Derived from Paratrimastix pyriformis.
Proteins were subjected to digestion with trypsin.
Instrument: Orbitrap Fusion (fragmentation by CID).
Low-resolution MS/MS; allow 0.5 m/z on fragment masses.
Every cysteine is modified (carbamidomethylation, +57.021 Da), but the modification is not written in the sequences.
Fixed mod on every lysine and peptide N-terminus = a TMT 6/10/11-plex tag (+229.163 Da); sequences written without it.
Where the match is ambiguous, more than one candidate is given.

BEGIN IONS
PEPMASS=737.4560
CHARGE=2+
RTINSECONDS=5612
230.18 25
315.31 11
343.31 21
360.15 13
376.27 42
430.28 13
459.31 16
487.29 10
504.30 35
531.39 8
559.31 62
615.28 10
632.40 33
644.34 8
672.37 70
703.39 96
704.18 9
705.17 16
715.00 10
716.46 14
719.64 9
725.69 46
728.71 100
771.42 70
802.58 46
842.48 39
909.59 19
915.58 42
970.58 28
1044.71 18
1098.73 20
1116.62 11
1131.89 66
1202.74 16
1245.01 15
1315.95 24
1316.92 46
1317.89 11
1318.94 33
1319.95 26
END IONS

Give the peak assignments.
a1 at 315.31; b1 at 343.31; y1 at 376.27; b2 at 430.28; y2-NH3 at 487.29; y2 at 504.30; a3 at 531.39; b3 at 559.31; y3-NH3 at 615.28; y3 at 632.40; b4 at 672.37; y4 at 703.39; precursor-H2O²⁺ at 728.71; b5 at 771.42; y5 at 802.58; b6 at 842.48; y6 at 915.58; b7 at 970.58; y7 at 1044.71; b8 at 1098.73

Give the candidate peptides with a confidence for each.
LSELVAQQK (0.99)

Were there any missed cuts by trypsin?
No missed sites.

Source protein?
Uncharacterized protein (PAPYR_8693, A0ABQ8UH72), residues 145 to 153.